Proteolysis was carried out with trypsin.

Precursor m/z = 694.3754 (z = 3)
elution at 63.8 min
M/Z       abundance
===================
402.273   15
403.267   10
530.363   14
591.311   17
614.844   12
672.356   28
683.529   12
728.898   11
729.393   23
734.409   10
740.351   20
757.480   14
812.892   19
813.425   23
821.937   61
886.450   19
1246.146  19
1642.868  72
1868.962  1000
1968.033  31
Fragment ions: 402.273 y4, 530.363 y5, 591.311 y15^3+, 614.844 y11^2+, 672.356 y12^2+, 728.898 y13^2+, 740.351 PEWIDV internal, 757.480 y7, 813.425 y14-NH3^2+, 821.937 y14^2+, 886.450 y15^2+, 1642.868 y14, 1868.962 y16, 1968.033 y17
Candidate: LVPEWIDVDQENLKGVVK
Probability correct: 99%
Formula: C95H153N23O29
Calculated mass: 2080.1205 Da
Precursor error: -7.7 ppm
Matched intensity: 93%
Bond coverage: 10 of 17
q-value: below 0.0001